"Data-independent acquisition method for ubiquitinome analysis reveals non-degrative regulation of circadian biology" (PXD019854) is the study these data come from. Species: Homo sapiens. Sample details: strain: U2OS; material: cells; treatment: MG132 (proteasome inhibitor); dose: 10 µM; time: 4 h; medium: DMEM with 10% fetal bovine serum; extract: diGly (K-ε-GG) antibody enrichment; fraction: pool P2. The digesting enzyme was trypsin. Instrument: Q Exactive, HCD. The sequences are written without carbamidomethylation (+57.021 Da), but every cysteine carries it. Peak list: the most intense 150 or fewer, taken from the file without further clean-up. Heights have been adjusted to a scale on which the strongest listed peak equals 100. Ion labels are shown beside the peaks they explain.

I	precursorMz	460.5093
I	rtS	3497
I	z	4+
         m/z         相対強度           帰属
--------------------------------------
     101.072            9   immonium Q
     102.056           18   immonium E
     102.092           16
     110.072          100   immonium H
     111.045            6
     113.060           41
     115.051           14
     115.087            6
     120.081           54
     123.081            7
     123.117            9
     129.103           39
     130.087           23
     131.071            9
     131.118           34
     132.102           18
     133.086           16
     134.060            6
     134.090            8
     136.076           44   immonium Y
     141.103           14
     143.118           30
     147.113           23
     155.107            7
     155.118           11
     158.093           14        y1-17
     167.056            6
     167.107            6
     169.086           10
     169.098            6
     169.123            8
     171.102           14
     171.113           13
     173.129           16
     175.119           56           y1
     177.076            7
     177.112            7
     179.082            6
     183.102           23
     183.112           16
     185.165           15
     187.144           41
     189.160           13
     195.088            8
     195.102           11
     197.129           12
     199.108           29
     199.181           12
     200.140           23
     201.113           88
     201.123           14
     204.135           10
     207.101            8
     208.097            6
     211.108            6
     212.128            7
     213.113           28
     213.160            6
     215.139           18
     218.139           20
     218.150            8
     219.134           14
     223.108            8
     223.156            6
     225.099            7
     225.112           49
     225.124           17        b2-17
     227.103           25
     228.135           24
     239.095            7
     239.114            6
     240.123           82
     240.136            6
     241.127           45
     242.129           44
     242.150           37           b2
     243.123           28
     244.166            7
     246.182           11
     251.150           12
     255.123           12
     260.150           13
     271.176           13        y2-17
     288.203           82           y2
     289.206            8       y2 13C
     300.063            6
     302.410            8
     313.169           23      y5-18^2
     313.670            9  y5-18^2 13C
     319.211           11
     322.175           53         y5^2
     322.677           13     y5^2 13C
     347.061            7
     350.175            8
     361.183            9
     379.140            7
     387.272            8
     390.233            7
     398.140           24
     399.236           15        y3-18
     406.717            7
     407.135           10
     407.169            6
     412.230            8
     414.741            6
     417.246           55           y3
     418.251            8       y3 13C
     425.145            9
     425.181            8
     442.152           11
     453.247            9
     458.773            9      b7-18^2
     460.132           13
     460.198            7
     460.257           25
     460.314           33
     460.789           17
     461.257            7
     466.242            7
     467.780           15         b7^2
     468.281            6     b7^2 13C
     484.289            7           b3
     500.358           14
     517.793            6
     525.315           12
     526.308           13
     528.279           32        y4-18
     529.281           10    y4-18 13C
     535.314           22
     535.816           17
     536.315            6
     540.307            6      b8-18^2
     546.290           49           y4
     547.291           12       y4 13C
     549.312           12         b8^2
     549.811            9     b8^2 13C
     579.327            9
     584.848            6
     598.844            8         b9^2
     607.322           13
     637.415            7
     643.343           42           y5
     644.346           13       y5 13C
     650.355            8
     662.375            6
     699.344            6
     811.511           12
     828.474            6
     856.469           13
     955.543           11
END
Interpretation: LQK(gg)ILHSYVPEEIR - 0.99
Modifications: a diglycine remnant of ubiquitin on K3; Molecular formula: C83H135N23O24; Monoisotopic mass: 1838.0050 Da; Share of listed intensity explained: 31%; Bonds covered: 9 of 13; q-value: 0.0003; Protein: 5-cytosine rRNA methyltransferase NSUN4 (NSUN4, Q96CB9); Species: Homo sapiens; Precursor neutral mass: 1838.008 Da; Order not shown by the fragments: L1-Q2, I4-S7